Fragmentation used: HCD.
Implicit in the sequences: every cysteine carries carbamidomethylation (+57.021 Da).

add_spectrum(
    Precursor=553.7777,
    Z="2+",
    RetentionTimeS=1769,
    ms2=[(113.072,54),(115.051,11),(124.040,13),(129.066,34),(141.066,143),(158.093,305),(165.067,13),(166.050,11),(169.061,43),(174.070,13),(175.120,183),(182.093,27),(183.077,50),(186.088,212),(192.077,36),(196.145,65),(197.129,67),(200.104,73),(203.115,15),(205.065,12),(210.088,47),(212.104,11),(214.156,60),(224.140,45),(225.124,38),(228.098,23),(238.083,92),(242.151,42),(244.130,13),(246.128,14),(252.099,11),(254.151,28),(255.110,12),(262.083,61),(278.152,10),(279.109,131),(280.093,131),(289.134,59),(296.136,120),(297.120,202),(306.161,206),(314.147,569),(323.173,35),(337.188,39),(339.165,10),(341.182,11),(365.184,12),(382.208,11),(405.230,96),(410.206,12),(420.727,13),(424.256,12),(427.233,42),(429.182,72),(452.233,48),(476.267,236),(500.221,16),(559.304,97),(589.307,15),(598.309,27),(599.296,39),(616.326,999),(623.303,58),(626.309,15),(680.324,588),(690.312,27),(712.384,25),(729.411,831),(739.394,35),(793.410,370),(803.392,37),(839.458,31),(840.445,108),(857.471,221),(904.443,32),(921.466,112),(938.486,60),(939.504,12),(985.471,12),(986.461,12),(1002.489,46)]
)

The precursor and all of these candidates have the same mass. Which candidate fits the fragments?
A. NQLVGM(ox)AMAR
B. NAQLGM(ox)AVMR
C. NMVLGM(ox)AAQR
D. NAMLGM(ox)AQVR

Which one? B, NAQLGM(ox)AVMR.

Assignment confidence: 99%
Peak annotations: a2 158.093, b2-17 169.061, y1 175.120, b2 186.088, internal AQ 200.104, internal GM(ox) 205.065, internal QL-28 214.156, internal QL 242.151, y2-17 289.134, b3-18 296.136, b3-17 297.120, y2 306.161, b3 314.147, y3 405.230, b4-17 410.206, b4 427.233, y4 476.267, y5-64 559.304, y6-64 616.326, y5 623.303, y6 680.324, y7-64 729.411, y7 793.410, y8-64 857.471, y8-17 904.443, y8 921.466